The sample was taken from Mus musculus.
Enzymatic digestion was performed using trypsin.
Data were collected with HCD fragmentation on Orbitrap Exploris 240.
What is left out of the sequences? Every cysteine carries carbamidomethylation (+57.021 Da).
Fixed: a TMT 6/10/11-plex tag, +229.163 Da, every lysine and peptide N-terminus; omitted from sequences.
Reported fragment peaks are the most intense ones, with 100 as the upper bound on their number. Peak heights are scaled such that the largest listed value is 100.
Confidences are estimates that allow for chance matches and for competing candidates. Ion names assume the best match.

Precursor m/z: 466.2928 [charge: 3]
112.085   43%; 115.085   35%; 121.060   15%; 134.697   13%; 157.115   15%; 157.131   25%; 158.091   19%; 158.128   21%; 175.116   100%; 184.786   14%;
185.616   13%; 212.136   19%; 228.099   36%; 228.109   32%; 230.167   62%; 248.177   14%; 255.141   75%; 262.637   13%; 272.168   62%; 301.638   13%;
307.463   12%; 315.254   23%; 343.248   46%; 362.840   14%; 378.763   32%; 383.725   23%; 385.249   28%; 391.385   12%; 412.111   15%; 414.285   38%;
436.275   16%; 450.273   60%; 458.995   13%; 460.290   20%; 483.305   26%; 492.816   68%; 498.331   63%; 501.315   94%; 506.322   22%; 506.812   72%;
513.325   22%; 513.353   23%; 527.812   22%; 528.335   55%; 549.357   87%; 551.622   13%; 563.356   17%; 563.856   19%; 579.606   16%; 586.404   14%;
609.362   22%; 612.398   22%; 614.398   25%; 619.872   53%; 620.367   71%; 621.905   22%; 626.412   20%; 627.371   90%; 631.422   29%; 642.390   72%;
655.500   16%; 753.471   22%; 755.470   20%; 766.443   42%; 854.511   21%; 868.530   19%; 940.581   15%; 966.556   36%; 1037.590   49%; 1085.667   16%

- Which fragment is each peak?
  175.12 [y1], 272.17 [y2], 385.25 [y3], 498.33 [y4], 627.37 [y5], 527.81 [y9++], 343.25 [b1], 414.29 [b2], 501.32 [b3], 614.40 [b4], 450.27 [b6++], 506.81 [b7++], 563.36 [b8++], 158.09 [y1-NH3], 255.14 [y2-NH3], 609.36 [y5-H2O], 766.44 [y6-NH3], 383.73 [y6-NH3++], 966.56 [y8-NH3], 1037.59 [y9-NH3], 483.31 [b3-H2O], 753.47 [b5-NH3], 315.25 [a1], 586.40 [a4], 460.29 [prec-H2O+++], 112.09 [immonium R-NH3], 230.17 [intact tag], 563.86 [b8++ 13C]

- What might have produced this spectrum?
  IASIRELIPR
Posterior probability: 99%
Not ruled out: -